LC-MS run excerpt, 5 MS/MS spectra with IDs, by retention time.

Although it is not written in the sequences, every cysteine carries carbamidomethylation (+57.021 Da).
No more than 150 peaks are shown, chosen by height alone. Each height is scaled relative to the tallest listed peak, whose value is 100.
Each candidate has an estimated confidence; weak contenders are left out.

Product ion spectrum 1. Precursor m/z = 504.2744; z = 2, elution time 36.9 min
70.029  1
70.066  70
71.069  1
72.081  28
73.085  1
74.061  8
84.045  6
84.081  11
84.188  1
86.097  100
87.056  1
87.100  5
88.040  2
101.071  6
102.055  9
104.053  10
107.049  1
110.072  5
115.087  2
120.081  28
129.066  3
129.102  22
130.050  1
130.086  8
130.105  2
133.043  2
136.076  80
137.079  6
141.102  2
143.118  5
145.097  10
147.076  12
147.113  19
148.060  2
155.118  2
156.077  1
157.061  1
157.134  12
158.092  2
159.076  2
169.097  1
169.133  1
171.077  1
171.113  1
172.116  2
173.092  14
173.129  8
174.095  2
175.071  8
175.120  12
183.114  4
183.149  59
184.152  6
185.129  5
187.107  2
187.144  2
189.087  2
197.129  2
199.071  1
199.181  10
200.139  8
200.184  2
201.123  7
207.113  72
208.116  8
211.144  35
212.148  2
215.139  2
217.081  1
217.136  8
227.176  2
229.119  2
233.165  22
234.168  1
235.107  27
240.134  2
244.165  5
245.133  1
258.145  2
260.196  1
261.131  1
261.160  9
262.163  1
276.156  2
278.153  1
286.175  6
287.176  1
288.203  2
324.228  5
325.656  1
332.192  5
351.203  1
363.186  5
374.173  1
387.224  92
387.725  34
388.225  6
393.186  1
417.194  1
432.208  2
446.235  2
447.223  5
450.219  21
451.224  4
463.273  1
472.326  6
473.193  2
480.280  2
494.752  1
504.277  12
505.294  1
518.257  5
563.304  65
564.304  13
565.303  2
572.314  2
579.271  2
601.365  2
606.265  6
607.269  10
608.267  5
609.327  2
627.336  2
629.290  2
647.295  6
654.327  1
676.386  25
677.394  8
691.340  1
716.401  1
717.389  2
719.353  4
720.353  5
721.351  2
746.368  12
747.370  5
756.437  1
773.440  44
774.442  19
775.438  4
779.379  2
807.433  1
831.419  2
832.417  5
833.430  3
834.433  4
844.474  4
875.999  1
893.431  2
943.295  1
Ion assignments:
- y1 +K, 147.113
- y2 +E, 276.156
- y3 +S, 363.186
- y4 +S, 450.219
- y5 +I, 563.304
- y6 +I, 676.386
- y7 +P, 773.440
- y7²⁺, 387.224
- y8 +A, 844.474
- b2 +YA, 235.107
- y1-H2O, 129.102
- y1-NH3, 130.086
- y2-H2O, 258.145
- y4-H2O, 432.208
- a2, 207.113
- prec²⁺, 504.277
- int(AP-CO), 141.102
- int(SS-CO), 147.076
- int(SS-H2O), 157.061
- int(AP), 169.097
- int(IS-CO), 173.129
- int(SS), 175.071
- int(IS-H2O), 183.114
- int(PI-CO), 183.149
- int(SE-CO), 189.087
- int(SE-H2O), 199.071
- int(II-CO), 199.181
- int(IS), 201.123
- int(PI), 211.144
- int(SE), 217.081
- int(II), 227.176
- int(PII), 324.228
- int(PIISSE), 627.336
- immonium P, 70.066
- immonium E-H2O, 84.045
- immonium K-NH3, 84.081
- immonium L/I, 86.097
- immonium E, 102.055
- immonium Y, 136.076
- immonium P isotope, 71.069
- immonium L/I isotope, 87.100
- y1-H2O isotope, 130.105
- immonium Y isotope, 137.079
- int(PI-CO) isotope, 184.152
- int(II-CO) isotope, 200.184
- a2 isotope, 208.116
- int(PI) isotope, 212.148
- y7²⁺ isotope, 387.725
- y7²⁺ 2nd isotope, 388.225
- y4 isotope, 451.224
- y5 isotope, 564.304
- y5 2nd isotope, 565.303
- y6 isotope, 677.394
- y7 isotope, 774.442
- y7 2nd isotope, 775.438
Potential peptides: {"YAPIISSEK": "99%"}
From protein: Tubulin alpha chain (GL50803_00103676, A8BPC0)
Termini: one end was not made by the enzyme

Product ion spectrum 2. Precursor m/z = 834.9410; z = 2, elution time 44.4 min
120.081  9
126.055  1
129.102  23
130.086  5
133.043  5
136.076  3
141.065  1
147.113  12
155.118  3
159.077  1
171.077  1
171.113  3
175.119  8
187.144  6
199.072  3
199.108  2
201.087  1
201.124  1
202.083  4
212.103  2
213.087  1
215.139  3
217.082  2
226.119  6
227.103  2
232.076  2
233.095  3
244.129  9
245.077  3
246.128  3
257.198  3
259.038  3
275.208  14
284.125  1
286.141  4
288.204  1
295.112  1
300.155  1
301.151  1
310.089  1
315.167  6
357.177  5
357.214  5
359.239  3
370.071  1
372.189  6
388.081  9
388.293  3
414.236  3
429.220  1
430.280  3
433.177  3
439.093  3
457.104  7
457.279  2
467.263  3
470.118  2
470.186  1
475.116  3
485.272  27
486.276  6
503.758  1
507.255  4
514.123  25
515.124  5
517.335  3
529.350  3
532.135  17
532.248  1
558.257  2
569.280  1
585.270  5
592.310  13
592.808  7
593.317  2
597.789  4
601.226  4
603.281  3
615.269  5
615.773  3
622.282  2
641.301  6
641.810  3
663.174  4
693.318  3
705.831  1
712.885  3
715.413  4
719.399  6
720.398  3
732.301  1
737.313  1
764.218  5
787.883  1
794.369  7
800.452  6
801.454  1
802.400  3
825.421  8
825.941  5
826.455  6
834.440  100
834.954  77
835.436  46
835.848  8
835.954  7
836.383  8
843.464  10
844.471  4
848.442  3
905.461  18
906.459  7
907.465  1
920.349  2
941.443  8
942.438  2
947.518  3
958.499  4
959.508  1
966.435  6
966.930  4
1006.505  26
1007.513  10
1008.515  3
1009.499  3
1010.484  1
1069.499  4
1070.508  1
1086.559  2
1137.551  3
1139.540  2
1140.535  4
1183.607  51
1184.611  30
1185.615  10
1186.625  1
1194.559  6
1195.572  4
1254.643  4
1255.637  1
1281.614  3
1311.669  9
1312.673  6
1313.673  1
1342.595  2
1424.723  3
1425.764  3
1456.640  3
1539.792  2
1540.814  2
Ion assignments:
- y1 +R, 175.119
- y2 +L, 288.204
- y3 +A, 359.239
- y4 +A, 430.280
- y5 +V, 529.350
- y7 +GE, 715.413
- y8 +Q, 843.464
- y9 +D, 958.499
- y10 +Q, 1086.559
- y11 +P, 1183.607
- y11²⁺, 592.310
- y12 +A, 1254.643
- y13 +G, 1311.669
- y14²⁺ +L, 712.885
- y15 +D, 1539.792
- b2 +KD, 244.129
- b3 +L, 357.214
- b4 +G, 414.236
- b5 +A, 485.272
- b8 +PQD, 825.421
- b10 +QG, 1010.484
- b11 +E, 1139.540
- y8-NH3, 826.455
- b2-H2O, 226.119
- b2-NH3, 227.103
- b5-H2O, 467.263
- a5, 457.279
- prec-NH3²⁺, 825.941
- prec²⁺, 834.440
- int(DLG), 286.141
- int(EVA), 300.155
- int(DLGA), 357.177
- b5 isotope, 486.276
- y11²⁺ isotope, 592.808
- y8 isotope, 844.471
- y9 isotope, 959.508
- b11 isotope, 1140.535
- y11 isotope, 1184.611
- y11 2nd isotope, 1185.615
- y11 3rd isotope, 1186.625
- y12 isotope, 1255.637
- y13 isotope, 1312.673
- y13 2nd isotope, 1313.673
Potential peptides: {"KDLGAPQDQGEVAALR selected as M+1": "99%"}

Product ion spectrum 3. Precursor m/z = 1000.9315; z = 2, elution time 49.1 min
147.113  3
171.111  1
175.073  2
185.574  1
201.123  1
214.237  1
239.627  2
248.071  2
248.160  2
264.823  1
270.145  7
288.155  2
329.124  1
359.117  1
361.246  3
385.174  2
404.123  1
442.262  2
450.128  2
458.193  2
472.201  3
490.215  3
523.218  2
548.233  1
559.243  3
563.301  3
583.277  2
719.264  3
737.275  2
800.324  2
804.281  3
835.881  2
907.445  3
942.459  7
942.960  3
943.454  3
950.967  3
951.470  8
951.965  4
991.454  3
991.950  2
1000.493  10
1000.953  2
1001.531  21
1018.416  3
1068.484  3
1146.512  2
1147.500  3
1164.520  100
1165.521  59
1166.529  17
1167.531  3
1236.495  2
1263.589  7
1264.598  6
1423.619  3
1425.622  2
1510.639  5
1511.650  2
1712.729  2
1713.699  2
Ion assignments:
- y1 +K, 147.113
- y3 +TL, 361.246
- y5 +SD, 563.301
- y8 +TEN, 907.445
- y10 +PC, 1164.520
- y11 +V, 1263.589
- y12 +C, 1423.619
- y13 +S, 1510.639
- y15 +SD, 1712.729
- b2 +SS, 175.073
- b3 +I, 288.155
- b5 +SD, 490.215
- b7 +SC, 737.275
- y10-H2O, 1146.512
- y10-NH3, 1147.500
- b3-H2O, 270.145
- b5-H2O, 472.201
- b6-H2O, 559.243
- b7-H2O, 719.264
- int(SI), 201.123
- int(SC), 248.071
- int(SDSC), 450.128
- y10 isotope, 1165.521
- y10 2nd isotope, 1166.529
- y10 3rd isotope, 1167.531
- y11 isotope, 1264.598
- y13 isotope, 1511.650
Potential peptides: {"SSISDSCVPCTENSDTLK selected as M+1": "99%"}
From protein: High cysteine membrane protein TMK-like (GL50803_00113319, A8B5Q2)

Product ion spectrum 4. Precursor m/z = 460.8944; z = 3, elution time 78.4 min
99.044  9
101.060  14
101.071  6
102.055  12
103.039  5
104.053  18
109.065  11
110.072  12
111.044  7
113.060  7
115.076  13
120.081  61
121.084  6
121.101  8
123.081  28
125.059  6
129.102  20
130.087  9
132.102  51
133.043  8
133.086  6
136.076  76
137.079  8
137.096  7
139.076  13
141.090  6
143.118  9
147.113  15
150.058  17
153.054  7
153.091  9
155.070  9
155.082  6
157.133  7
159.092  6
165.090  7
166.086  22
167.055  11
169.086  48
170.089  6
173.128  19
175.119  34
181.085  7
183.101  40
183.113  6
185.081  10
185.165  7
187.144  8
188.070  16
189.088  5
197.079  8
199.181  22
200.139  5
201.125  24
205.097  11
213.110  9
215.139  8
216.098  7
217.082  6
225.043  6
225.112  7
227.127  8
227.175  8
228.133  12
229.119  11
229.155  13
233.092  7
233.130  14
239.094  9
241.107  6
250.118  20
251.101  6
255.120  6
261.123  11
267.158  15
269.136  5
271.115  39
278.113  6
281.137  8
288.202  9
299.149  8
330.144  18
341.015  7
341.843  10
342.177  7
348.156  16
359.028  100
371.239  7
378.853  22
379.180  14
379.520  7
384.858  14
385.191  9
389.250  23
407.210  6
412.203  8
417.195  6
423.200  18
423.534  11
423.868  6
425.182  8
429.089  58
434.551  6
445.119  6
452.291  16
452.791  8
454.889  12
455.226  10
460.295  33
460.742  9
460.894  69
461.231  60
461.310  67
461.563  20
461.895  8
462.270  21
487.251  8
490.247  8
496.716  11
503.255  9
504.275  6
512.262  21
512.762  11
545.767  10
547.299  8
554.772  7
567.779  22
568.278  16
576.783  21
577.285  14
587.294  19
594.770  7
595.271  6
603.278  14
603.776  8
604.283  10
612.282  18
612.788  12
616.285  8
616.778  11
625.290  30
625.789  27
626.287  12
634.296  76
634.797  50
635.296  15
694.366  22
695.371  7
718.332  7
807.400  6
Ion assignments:
- y1 +R, 175.119
- y2 +L, 288.202
- y3 +T, 389.250
- y7²⁺, 412.203
- y9²⁺ +SL, 512.262
- y9³⁺, 341.843
- y10²⁺ +E, 576.783
- y10³⁺, 384.858
- y11²⁺ +D, 634.296
- y11³⁺, 423.200
- b2 +LD, 229.119
- y3-H2O, 371.239
- y9-H2O²⁺, 503.255
- y10-H2O²⁺, 567.779
- y11-H2O²⁺, 625.290
- a2, 201.125
- prec-H2O³⁺, 454.889
- prec³⁺, 460.894
- immonium E, 102.055
- y9³⁺ isotope, 342.177
- y10³⁺ isotope, 385.191
- y11³⁺ isotope, 423.534
- y11³⁺ 2nd isotope, 423.868
- prec-H2O³⁺ isotope, 455.226
- prec³⁺ isotope, 461.231
- prec³⁺ 2nd isotope, 461.563
- prec³⁺ 3rd isotope, 461.895
- y9²⁺ isotope, 512.762
- y10-H2O²⁺ isotope, 568.278
- y10²⁺ isotope, 577.285
- y11-H2O²⁺ isotope, 625.789
- y11-H2O²⁺ 2nd isotope, 626.287
- y11²⁺ isotope, 634.797
- y11²⁺ 2nd isotope, 635.296
Potential peptides: {"LDESLPALDTLR and a calcium ion in place of two protons (+37.947 Da), position not fixed by the fragments": "90%"}
From protein: Axoneme-associated protein GASP-180 (GL50803_0016745, A8BBT5)

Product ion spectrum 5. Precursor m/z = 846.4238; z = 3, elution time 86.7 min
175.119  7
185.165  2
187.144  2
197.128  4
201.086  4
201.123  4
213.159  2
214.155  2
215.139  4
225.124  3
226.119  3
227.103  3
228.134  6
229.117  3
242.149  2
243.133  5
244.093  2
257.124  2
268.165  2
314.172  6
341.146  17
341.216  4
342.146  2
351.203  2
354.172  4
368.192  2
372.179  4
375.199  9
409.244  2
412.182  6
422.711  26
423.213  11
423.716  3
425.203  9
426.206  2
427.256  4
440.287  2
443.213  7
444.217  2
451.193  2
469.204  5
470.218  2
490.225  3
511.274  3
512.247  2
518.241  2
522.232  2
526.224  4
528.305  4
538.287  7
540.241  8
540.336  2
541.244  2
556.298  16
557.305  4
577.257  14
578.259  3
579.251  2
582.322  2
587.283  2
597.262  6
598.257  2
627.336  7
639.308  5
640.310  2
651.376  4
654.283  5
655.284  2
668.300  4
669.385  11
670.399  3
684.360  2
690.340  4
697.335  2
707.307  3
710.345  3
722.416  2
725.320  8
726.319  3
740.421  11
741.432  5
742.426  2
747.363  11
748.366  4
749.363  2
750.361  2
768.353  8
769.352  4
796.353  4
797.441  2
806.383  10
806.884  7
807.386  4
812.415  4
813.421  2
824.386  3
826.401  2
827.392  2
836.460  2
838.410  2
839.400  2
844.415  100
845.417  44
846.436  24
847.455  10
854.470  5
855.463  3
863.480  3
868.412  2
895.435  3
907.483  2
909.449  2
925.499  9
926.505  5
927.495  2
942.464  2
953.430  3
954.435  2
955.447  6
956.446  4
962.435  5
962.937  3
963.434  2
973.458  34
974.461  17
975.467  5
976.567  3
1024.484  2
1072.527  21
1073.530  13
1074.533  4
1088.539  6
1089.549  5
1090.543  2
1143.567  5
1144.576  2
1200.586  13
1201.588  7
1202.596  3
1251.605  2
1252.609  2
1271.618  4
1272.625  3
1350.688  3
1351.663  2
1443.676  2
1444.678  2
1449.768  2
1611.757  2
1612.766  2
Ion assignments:
- y1 +R, 175.119
- y3 +AE, 375.199
- y4 +D, 490.225
- y5 +S, 577.257
- y6 +L, 690.340
- y7 +G, 747.363
- y8 +P, 844.415
- y8²⁺, 422.711
- y9 +E, 973.458
- y10 +V, 1072.527
- y11 +A, 1143.567
- y12 +G, 1200.586
- y13 +A, 1271.618
- y15 +GD, 1443.676
- y17 +PA, 1611.757
- y17²⁺, 806.383
- b2 +EL, 243.133
- b3 +E, 372.179
- b4 +A, 443.213
- b5 +L, 556.298
- b6 +L, 669.385
- b7 +A, 740.421
- b8 +G, 797.441
- b9 +G, 854.470
- b10 +A, 925.499
- y8-H2O, 826.401
- y8-NH3, 827.392
- y9-H2O, 955.447
- b2-H2O, 225.124
- b4-H2O, 425.203
- b5-H2O, 538.287
- b6-H2O, 651.376
- b10-H2O, 907.483
- a2, 215.139
- a5, 528.305
- int(EA), 201.086
- int(LS), 201.123
- int(GAP), 226.119
- int(EP), 227.103
- int(GAV), 228.134
- int(VE), 229.117
- int(LAG), 242.149
- int(AGD), 244.093
- int(AGGA), 257.124
- int(PGL), 268.165
- int(LEA), 314.172
- int(PAGD), 341.146
- int(PAGDA), 412.182
- int(LEAL), 427.256
- int(PAGDAG), 469.204
- int(PAGD) isotope, 342.146
- y8²⁺ isotope, 423.213
- y8²⁺ 2nd isotope, 423.716
- b4-H2O isotope, 426.206
- b4 isotope, 444.217
- b5 isotope, 557.305
- y5 isotope, 578.259
- y7 isotope, 748.366
- y7 2nd isotope, 749.363
- y7 3rd isotope, 750.361
- y17²⁺ isotope, 806.884
- y17²⁺ 2nd isotope, 807.386
- y8 isotope, 845.417
- b10 isotope, 926.505
- y9-H2O isotope, 956.446
- y9 isotope, 974.461
- y9 2nd isotope, 975.467
- y10 isotope, 1073.530
- y10 2nd isotope, 1074.533
- y11 isotope, 1144.576
- y12 isotope, 1201.588
- y12 2nd isotope, 1202.596
- y13 isotope, 1272.625
- y15 isotope, 1444.678
- y17 isotope, 1612.766
Potential peptides: {"ELEALLAGGAPAGDAGAVEPGLSDAER selected as M+1": "99%"}
From protein: Kinesin-3 (GL50803_00112846, A8B518)

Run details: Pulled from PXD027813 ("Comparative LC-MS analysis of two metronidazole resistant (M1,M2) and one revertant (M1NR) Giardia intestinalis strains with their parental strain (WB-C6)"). The material is from Giardia lamblia ATCC 50803. Proteins were subjected to digestion with trypsin. Note that the data were acquired on Q Exactive Plus with HCD fragmentation.